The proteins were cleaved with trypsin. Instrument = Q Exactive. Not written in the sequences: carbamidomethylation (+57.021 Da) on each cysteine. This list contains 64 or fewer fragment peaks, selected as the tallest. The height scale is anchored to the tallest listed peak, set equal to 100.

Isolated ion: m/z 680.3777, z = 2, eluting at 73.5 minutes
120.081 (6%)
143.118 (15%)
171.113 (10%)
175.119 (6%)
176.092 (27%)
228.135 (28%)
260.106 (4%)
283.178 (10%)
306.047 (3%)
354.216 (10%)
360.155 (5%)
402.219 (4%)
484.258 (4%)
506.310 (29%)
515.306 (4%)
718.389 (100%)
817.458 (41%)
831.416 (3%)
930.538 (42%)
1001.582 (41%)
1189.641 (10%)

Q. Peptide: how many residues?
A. Peptide length = 13 residues.

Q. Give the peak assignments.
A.
ion	m/z
F immonium	120.08
a2	143.12
b2	171.11
y1	175.12
b3	228.14
internal-GMA	260.11
internal-PDF	360.16
y4	506.31
y6	718.39
y7	817.46
y8	930.54
y9	1001.58
y11	1189.64

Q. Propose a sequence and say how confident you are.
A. GLGMALVPDFLAR, very strong, 99%

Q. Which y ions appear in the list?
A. y1, y4, y6, y7, y8, y9 and y11.

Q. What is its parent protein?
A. Transcriptional regulator, LysR family (BruAb2_0835, Q577F6), residues 229 to 241.

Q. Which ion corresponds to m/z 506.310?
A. The peak at m/z 506.310 belongs to y4, i.e. the last 4 residues (FLAR), charge 1+.